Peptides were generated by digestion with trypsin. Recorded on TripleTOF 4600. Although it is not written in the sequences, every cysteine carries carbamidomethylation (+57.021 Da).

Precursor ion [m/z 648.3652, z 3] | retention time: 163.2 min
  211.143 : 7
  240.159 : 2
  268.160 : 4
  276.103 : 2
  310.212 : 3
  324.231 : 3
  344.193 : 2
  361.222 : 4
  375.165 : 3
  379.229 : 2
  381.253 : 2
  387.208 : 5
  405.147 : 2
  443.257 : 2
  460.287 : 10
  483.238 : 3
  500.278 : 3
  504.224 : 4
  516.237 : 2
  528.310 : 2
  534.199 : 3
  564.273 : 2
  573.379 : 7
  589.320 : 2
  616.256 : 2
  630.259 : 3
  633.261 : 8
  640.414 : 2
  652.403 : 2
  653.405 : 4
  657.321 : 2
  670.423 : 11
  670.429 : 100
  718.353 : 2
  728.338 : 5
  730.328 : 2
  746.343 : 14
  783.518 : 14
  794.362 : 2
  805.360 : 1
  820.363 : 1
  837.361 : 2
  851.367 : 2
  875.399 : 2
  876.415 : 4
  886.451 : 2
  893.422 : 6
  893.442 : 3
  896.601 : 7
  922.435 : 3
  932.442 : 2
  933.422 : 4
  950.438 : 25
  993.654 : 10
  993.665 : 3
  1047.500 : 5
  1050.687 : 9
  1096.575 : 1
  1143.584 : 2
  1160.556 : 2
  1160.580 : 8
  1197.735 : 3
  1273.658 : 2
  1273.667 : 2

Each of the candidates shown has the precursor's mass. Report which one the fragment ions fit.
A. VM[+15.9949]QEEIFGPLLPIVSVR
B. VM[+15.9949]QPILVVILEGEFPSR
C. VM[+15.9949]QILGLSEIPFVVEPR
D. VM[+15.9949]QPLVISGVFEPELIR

A, namely VM[+15.9949]QEEIFGPLLPIVSVR. A count of matched b and y ions gives 17 for A, 1 for B, 2 for C and 1 for D.

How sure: near certain, 99%
Fragment matches:
b8 950.438
b6 746.343
y7 783.518
y6 670.423
y4 460.287
y9 993.654
y10 1050.687
b5 633.261
y8 896.601
y5 573.379
b7 893.422
b9 1047.500
b6-H2O 728.338
y6-NH3 653.405
b8-NH3 933.422
y3 361.222
b4 504.224
a8 922.435
y11 1197.735
internal-PLL 324.231
b3 375.165
internal-PIV 310.212
internal-M[+15.9949]QE 405.147
y6-H2O 652.403
a6 718.353
b8-H2O 932.442
y4-NH3 443.257
y3-NH3 344.193
internal-GPLL 381.253
internal-M[+15.9949]Q 276.103
b11 1273.658
b10 1160.556
b7-H2O 875.399
b10-CH4SO 1096.575